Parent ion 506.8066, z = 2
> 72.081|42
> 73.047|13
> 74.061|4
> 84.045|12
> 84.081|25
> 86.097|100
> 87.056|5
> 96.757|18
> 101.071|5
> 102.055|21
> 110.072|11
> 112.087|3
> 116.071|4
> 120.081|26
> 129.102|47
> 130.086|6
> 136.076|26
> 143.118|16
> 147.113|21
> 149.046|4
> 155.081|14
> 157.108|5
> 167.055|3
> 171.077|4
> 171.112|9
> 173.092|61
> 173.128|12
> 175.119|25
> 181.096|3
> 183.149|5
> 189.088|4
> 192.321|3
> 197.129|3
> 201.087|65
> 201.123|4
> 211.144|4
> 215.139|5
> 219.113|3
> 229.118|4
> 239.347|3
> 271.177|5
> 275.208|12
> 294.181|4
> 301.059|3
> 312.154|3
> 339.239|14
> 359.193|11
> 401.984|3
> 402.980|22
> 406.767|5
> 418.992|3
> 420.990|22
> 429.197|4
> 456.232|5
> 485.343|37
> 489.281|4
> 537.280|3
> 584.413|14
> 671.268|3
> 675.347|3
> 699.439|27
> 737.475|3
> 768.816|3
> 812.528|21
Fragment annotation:
- y1 +K, 147.113
- y2 +K, 275.208
- y4 +PI, 485.343
- y5 +V, 584.413
- y6 +D, 699.439
- y7 +I, 812.528
- y7++, 406.767
- b2 +AE, 201.087
- b4 +ID, 429.197
- y1-H2O, 129.102
- y1-NH3, 130.086
- a2, 173.092
- internal PI-CO, 183.149
- internal VP, 197.129
- internal ID-CO, 201.123
- internal PI, 211.144
- internal ID, 229.118
- internal DVP, 312.154
- internal PIK, 339.239
- Imm-V, 72.081
- Imm-E-H2O, 84.045
- Imm-K-NH3, 84.081
- Imm-L/I, 86.097
- Imm-E, 102.055
Suggested sequence: AEIDVPIKK 99%
Mods: none
Precursor error: +2.2 ppm
Bonds covered: 6 of 8
Source protein: Eukaryotic translation initiation factor 3 subunit H (TRIADDRAFT_37963, B3S1H3)
Precursor neutral mass: 1011.599 Da

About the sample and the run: Sampled organism(s): Trichoplax sp. H2. The sample: material: whole animals. The digest was prepared with trypsin. Data were collected with HCD fragmentation on Q Exactive.